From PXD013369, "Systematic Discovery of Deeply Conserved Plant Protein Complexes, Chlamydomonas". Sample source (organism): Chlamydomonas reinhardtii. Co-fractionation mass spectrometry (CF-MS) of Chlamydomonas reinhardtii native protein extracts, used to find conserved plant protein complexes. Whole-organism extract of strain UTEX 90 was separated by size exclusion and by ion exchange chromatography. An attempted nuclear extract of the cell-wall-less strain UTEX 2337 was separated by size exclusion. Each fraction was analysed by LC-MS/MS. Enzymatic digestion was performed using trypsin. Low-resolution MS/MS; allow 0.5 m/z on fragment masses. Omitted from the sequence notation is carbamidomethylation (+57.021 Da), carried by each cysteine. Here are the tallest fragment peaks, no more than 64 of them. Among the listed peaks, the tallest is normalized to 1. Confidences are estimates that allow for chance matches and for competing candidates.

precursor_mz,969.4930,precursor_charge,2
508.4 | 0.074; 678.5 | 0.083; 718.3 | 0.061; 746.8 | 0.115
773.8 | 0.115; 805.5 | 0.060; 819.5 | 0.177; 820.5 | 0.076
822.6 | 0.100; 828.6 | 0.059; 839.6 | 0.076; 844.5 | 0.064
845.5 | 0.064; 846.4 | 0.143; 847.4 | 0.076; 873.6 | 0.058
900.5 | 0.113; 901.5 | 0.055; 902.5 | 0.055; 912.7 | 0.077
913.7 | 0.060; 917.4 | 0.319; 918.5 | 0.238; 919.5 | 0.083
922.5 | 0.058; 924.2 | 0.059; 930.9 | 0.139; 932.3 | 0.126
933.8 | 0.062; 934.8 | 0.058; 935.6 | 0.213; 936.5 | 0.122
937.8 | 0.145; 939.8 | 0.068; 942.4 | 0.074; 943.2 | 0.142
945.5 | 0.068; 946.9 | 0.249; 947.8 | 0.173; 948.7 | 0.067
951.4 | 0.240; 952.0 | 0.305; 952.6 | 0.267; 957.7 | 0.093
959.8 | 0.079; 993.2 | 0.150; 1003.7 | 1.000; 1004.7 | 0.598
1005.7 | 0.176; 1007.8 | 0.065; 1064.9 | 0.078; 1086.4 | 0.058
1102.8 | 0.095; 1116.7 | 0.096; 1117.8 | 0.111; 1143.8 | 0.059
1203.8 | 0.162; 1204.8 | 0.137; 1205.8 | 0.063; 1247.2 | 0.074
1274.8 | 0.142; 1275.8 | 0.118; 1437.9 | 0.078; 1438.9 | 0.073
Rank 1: NAEWYASLPDLGIVFSR - 0.99
Chemical formula: C90H132N22O26 | Calculated monoisotopic mass: 1936.9683 Da | Error: +1.6 ppm | Explained intensity: 41% | Backbone bonds with an ion: 8 of 16 | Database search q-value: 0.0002 | From protein: V-SNARE coiled-coil homology domain-containing protein (CHLRE_12g558250v5, A0A2K3D5P0) | Protein positions: 1215-1231 | Protein's organism: Chlamydomonas reinhardtii | Measured neutral mass: 1936.971 Da
Peak assignments: 508.4 = y4, 678.5 = y6, 718.3 = b6-NH3, 805.5 = b7-NH3, 822.6 = b7, 912.7 = y16++, 917.4 = b8-H2O, 935.6 = b8, 936.5 = b8 13C, 1003.7 = y9, 1004.7 = y9 13C, 1116.7 = y10, 1203.8 = y11, 1204.8 = y11 13C, 1274.8 = y12, 1275.8 = y12 13C, 1437.9 = y13, 1438.9 = y13 13C